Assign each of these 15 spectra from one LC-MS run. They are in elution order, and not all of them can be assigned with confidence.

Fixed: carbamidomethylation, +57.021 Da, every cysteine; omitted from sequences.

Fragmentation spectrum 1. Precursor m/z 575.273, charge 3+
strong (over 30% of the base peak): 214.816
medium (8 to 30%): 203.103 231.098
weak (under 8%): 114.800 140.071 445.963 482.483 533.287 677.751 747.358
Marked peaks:
a2 203.103
b2 231.098
y5 533.287
y13++ 747.358
ID: TEDTPDKKM(ox)EVASEK [60%]
Measured neutral mass: 1722.797 Da

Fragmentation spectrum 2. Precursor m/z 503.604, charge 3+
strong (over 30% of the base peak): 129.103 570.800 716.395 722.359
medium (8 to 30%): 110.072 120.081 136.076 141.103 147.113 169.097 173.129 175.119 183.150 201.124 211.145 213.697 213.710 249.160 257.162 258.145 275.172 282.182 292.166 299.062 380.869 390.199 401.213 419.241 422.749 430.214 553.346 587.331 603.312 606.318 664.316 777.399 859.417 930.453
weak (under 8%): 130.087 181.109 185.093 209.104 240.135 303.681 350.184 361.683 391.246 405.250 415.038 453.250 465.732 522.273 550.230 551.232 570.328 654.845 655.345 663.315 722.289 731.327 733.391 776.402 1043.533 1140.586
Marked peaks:
immonium H 110.072
a2 173.129
y1 175.119
b2 201.124
int APL 282.182
y6++ 361.683
y3 401.213
int PLAH 419.241
y7++ 430.214
y8++ 465.732
y9++ 522.273
y10++ 570.800
int PAPLAH 587.331
y11++ 606.318
y12++ 654.845
y12++ isotope 655.345
y6 722.359
y7 859.417
y8 930.453
y9 1043.533
y10 1140.586
ID: LSPAPLAHPSHPER [99%]
Formula: C67H105N21O19
Explained intensity: 36%
Measured neutral mass: 1507.790 Da
Probably co-isolated: YKLNVDQK [z=2] - y1 147.113, y2 275.172, b2 292.166, y3 390.199, b3 405.250, y5 603.312, y6 716.395, b6 733.391

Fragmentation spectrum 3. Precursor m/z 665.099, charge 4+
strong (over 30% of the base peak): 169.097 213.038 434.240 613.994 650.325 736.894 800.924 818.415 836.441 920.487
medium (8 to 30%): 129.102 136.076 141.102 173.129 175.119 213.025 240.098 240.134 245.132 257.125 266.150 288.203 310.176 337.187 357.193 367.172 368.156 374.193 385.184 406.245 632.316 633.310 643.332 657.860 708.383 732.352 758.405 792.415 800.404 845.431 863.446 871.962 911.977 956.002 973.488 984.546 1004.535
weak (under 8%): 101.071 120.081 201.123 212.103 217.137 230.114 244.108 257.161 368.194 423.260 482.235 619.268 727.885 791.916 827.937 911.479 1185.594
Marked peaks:
a1 101.071
int PA-CO 141.102
int PA 169.097
y1 175.119
int ASA-H2O 212.103
int ASA 230.114
b2-NH3 240.098
int APA 240.134
b2 257.125
int PPA 266.150
y2 288.203
int PAPA 337.187
b3-H2O 367.172
b3-NH3 368.156
int PAAQ 368.194
b3 385.184
int PPAPA 434.240
b4 482.235
y18+++ 613.994
b6-H2O 632.316
b6 650.325
y12++ 657.860
y13++ 708.383
y14-H2O++ 727.885
y14++ 736.894
y23+++ 758.405
y15-H2O++ 791.916
y15-NH3++ 792.415
b8-H2O 800.404
y15++ 800.924
b8 818.415
y16-NH3++ 827.937
y16++ 836.441
y17-NH3++ 863.446
y17++ 871.962
y18-H2O++ 911.479
y18-NH3++ 911.977
y18++ 920.487
y19++ 956.002
y9 984.546
y20++ 1004.535
b12 1185.594
ID: QQQPPAPAPAAQGTSSRPQASALELR [99%]
Formula: C112H185N37O38
Explained intensity: 75%
Measured neutral mass: 2656.367 Da

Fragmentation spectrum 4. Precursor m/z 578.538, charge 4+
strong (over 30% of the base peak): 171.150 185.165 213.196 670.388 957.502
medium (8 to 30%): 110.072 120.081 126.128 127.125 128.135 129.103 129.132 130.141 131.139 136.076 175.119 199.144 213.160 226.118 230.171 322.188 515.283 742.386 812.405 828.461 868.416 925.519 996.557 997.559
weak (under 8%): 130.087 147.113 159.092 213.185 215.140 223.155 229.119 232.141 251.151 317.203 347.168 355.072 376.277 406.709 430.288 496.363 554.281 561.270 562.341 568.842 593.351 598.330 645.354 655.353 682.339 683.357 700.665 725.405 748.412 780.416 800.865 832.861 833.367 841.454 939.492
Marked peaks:
immonium H 110.072
immonium Y 136.076
immonium W 159.092
y1 175.119
a2 185.165
b2 213.160
y5 554.281
y6 682.339
y13-CH4SO++ 800.865
y13++ 832.861
y13++ isotope 833.367
y7 868.416
ID: VILAHIHYM(ox)PDHWQGNAHR [90%]
Formula: C104H151N33O26S
Explained intensity: 18%
Measured neutral mass: 2310.123 Da

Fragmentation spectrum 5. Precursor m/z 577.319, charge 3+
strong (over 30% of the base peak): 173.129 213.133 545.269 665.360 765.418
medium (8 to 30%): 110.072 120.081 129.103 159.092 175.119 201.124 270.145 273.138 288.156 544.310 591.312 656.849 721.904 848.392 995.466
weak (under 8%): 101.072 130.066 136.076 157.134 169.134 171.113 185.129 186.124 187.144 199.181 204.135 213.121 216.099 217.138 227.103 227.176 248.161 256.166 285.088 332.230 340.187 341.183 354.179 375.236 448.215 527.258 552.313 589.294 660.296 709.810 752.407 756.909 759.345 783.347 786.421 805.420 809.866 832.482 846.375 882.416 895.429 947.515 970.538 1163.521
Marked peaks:
a2 173.129
y1 175.119
b2 201.124
int PE 227.103
b3-H2O 270.145
b3 288.156
int LPE 340.187
y3 375.236
y9++ 552.313
y5 591.312
y11-NH3++ 656.849
y11++ 665.360
y12++ 721.904
y13-NH3++ 756.909
y13++ 765.418
y8 947.515
ID: SLSLPERDKISESLR [99%]
Formula: C73H128N22O26
Explained intensity: 46%
Measured neutral mass: 1728.935 Da

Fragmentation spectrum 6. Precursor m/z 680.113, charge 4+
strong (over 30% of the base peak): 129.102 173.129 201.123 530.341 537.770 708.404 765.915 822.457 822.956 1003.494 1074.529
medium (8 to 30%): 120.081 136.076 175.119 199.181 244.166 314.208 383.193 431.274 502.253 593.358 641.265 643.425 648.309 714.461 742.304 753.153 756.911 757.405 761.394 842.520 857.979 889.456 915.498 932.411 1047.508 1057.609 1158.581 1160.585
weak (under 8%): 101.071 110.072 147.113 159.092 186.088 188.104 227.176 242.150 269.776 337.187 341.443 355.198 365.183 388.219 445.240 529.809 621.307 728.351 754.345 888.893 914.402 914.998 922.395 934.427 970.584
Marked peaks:
immonium Q 101.071
immonium H 110.072
int SI-CO 173.129
y1 175.119
int NA 186.088
int SI 201.123
int IQ 242.150
a4 355.198
b4-H2O 365.183
b4 383.193
y3 431.274
b9++ 502.253
y4 530.341
b10++ 537.770
y10++ 593.358
y5 643.425
b6 648.309
y12++ 708.404
y6 714.461
y13-H2O++ 756.911
y13-NH3++ 757.405
b7 761.394
y13++ 765.915
y14++ 822.457
y14++ isotope 822.956
y7 842.520
y15++ 857.979
b8 889.456
y16++ 914.998
y8 970.584
b9 1003.494
y9 1057.609
b10 1074.529
ID: (pyro)-QASIQHIQNAIDTEKSQQALVQKR [99%]
Formula: C115H193N37O39
Explained intensity: 69%
Measured neutral mass: 2716.423 Da

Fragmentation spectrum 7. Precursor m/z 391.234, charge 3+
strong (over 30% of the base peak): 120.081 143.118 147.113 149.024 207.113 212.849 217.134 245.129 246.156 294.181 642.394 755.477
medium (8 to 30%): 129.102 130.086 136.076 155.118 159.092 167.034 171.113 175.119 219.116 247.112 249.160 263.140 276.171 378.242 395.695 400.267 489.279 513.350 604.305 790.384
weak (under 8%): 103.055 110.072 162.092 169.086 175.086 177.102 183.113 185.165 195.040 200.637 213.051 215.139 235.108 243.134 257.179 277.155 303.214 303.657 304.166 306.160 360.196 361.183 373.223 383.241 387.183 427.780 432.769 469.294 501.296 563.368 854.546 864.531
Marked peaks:
a2 143.118
b2 171.113
y1 175.119
y3++ 200.637
y4++ 257.179
y2 303.214
int LM(ox)V 360.196
y6++ 378.242
y3-NH3 383.241
y3 400.267
y7++ 427.780
y8-CH4SO++ 469.294
y8++ 501.296
y4 513.350
y5 642.394
y6 755.477
y7 854.546
ID: GLM(ox)VLELPKR [99%]
Formula: C52H94N14O14S
Explained intensity: 21%
Measured neutral mass: 1170.680 Da
Probably co-isolated: FSFWDKDAR [z=3] - b2 235.108, y2 246.156, y3 361.183, y4 489.279, y5 604.305, y6 790.384

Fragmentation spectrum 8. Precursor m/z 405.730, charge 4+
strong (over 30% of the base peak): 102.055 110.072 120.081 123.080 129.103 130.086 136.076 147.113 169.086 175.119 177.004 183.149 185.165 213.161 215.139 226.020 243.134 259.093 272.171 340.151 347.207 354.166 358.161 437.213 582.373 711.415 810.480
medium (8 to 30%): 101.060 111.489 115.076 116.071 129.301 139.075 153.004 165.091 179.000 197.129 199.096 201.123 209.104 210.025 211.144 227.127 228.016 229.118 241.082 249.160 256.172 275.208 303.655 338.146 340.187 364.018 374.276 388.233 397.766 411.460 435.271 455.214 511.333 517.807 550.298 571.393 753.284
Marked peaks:
a1 102.055
immonium H 110.072
y1-H2O 129.103
y1-NH3 130.086
y1 147.113
b2-H2O 241.082
y4++ 256.172
b2 259.093
y2 275.208
int EAH 338.146
b3-H2O 340.151
int PLE 340.187
y6-H2O++ 347.207
b3 358.161
y3 374.276
int VEAH 437.213
b4 455.214
y4 511.333
y9-H2O++ 517.807
y5 582.373
y6 711.415
y7 810.480
ID: EEVPLELVEAHVKK [99%]
Formula: C73H122N18O23
Explained intensity: 43%
Measured neutral mass: 1618.891 Da

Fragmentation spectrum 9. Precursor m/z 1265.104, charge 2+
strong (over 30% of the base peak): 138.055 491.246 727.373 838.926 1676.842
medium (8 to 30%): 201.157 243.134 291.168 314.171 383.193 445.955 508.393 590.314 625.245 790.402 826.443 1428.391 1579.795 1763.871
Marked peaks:
b2 243.134
y3 291.168
b3 314.171
b4-H2O 383.193
y5 491.246
y6 590.314
int PPGEED 625.245
y7 727.373
y15++ 790.402
y8 826.443
y16++ 838.926
y15 1579.795
y16 1676.842
y17 1763.871
ID: LEASYSDSPPGEEDLLVHVAEGSK [90%]
Formula: C109H169N27O42
Explained intensity: 83%
Measured neutral mass: 2528.193 Da

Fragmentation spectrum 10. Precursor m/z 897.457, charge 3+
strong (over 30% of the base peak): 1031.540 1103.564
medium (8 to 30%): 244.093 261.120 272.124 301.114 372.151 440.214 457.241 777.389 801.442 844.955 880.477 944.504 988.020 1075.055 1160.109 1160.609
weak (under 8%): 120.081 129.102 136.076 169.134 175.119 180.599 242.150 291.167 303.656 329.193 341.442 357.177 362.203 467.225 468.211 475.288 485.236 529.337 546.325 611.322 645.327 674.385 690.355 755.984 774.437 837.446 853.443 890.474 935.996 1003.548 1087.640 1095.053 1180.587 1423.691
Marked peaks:
immonium F 120.081
y1 175.119
int QL 242.150
b3 244.093
int GDQ 301.114
y3 329.193
int DQL 357.177
b4 372.151
a5 457.241
b5-H2O 467.225
b5-NH3 468.211
b5 485.236
y12++ 611.322
y17++ 844.955
y18++ 880.477
y19-NH3++ 935.996
y19++ 944.504
y20++ 988.020
y21++ 1031.540
y22++ 1075.055
y23-NH3++ 1095.053
y23++ 1103.564
y24++ 1160.109
y24++ isotope 1160.609
ID: AGDQLGSSSQASPGLLSFSVASASRPGR [90%]
Formula: C112H184N36O41
Explained intensity: 71%
Measured neutral mass: 2689.349 Da

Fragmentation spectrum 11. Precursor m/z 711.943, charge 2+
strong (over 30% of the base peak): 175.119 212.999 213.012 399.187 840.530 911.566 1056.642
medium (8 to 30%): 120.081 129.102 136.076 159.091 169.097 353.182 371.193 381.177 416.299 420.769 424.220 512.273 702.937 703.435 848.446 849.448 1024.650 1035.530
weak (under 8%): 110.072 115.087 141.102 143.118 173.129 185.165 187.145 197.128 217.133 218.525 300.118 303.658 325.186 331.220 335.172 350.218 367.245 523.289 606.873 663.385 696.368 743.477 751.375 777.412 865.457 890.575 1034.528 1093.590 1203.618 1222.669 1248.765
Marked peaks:
y1 175.119
b3-NH3 350.218
b3 367.245
y11++ 606.873
precursor-H2O++ 702.937
precursor-NH3++ 703.435
b8 890.575
y10 1056.642
b12 1248.765
ID: IPRPLSLIGSTLR [90%]
Formula: C64H115N19O17
Explained intensity: 16%
Measured neutral mass: 1421.871 Da

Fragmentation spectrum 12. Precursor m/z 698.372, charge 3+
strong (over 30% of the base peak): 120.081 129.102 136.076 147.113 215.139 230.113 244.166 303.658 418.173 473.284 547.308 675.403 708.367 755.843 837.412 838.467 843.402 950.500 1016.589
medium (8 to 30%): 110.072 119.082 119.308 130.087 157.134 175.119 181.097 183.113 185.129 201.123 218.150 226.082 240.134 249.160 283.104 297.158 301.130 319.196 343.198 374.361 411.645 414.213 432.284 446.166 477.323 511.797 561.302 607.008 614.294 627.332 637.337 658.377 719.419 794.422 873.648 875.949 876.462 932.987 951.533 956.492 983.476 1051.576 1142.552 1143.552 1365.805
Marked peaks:
immonium H 110.072
y1-H2O 129.102
y1-NH3 130.087
immonium Y 136.076
y1 147.113
y2-NH3 201.123
y2 218.150
b2 230.113
y3 319.196
b3 343.198
int LYH 414.213
y4 432.284
y9++ 511.797
y5 547.308
y6-NH3 658.377
y6 675.403
y14++ 794.422
y7 838.467
b7 843.402
y15++ 875.949
b8 956.492
b10 1142.552
b10 isotope 1143.552
ID: TQLYHAEIDALYKDLTAK [90%]
Formula: C95H149N23O30
Explained intensity: 45%
Measured neutral mass: 2092.094 Da

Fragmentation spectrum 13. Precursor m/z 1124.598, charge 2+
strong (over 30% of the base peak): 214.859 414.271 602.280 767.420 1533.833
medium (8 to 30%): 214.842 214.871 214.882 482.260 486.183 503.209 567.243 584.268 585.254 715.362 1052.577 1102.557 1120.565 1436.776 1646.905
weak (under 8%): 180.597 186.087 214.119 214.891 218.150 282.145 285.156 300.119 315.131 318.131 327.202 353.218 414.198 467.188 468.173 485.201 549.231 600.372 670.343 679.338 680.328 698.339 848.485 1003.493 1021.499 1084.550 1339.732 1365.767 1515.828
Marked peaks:
int AN 186.087
int NV 214.119
y2 218.150
int PPS 282.145
int ANV 285.156
b3-H2O 300.119
int EAN 315.131
b3 318.131
int NVL 327.202
int EANV 414.198
y4 414.271
int PPSSI 482.260
b5-H2O 485.201
b5-NH3 486.183
b5 503.209
b6-H2O 584.268
b6-NH3 585.254
y6 600.372
b6 602.280
b7-NH3 698.339
b7 715.362
y15++ 767.420
y8 848.485
y10 1052.577
y13 1339.732
y14 1436.776
y15-H2O 1515.828
y15 1533.833
y16 1646.905
ID: STEANVLPPSSIGFTFSVPVAK [99%]
Formula: C103H162N24O32
Explained intensity: 64%
Measured neutral mass: 2247.181 Da

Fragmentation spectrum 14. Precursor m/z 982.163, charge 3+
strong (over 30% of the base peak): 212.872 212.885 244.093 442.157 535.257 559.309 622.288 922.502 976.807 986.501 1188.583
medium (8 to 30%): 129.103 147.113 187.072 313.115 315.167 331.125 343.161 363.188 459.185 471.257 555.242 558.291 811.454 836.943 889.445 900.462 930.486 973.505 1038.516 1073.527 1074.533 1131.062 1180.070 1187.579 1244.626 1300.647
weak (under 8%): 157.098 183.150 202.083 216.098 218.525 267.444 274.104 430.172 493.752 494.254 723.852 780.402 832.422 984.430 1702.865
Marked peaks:
y1-H2O 129.103
y1 147.113
b2 187.072
a3 216.098
b3 244.093
int SGE 274.104
a4 315.167
b4 343.161
y5-CH4SO 471.257
y10++ 493.752
y10++ isotope 494.254
y5 535.257
y6-CH4SO 558.291
y6 622.288
y8 832.422
y9 889.445
y10-CH4SO 922.502
y10 986.501
y11 1073.527
b12 1074.533
y12 1187.579
y25++ 1244.626
y13 1300.647
ID: DAGVGGLTQAGFLSGELALNSPGPLSPSGM(ox)K [90%]
Formula: C127H206N34O44S
Explained intensity: 41%
Measured neutral mass: 2943.467 Da

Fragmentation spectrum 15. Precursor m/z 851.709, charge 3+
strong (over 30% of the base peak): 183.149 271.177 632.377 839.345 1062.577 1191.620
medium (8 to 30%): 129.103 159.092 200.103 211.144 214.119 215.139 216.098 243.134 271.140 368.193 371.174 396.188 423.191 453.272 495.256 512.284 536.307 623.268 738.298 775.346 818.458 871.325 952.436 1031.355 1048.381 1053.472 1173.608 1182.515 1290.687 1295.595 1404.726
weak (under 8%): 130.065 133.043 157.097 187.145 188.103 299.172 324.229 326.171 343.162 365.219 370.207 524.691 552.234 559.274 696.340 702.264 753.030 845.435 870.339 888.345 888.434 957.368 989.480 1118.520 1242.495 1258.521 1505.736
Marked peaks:
y1-H2O 129.103
immonium C(cam) 133.043
immonium W 159.092
a2 188.103
b2 216.098
int PLL 324.229
int CPL 371.174
y3 423.191
int PLLE 453.272
y4 552.234
y5-CH4SO 559.274
y5 623.268
y12-NH3++ 696.340
b7 702.264
y6 738.298
y7-CH4SO 775.346
y7 839.345
b8-H2O 870.339
b8-NH3 871.325
b8 888.345
y8-CH4SO 888.434
y8 952.436
y9-CH4SO 989.480
b9-NH3 1031.355
b9 1048.381
y9 1053.472
y10-CH4SO 1118.520
y10 1182.515
b11 1258.521
y11 1295.595
y13 1505.736
ID: NTGDADQWCPLLETLTDAEM(ox)EK [99%]
Formula: C106H165N27O42S2
Explained intensity: 41%
Measured neutral mass: 2552.105 Da
Probably co-isolated: AAGVNVEPFWPGLFAK [z=2] - b3 200.103, b4 299.172, y3 365.219, b6 512.284, y6 632.377, y7 818.458, y9 1062.577, y10 1191.620, y11 1290.687, y12 1404.726

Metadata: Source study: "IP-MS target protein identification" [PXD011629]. Monoclonal antibodies were used to immunoprecipitate their target proteins from cell culture extracts, maize or zebrafish tissue lysates. The specific bands, identified by comparison with a negative antibody control on SDS-PAGE and Western blot, were excised and analysed by LC-MS/MS to identify the antigen. Sample details: material: SDS-PAGE gel band of immunoprecipitate; treatment: immunoprecipitation with monoclonal antibody; extract: antibody pull-down, in-gel digest. Protease: trypsin. Spectra were acquired by HCD fragmentation.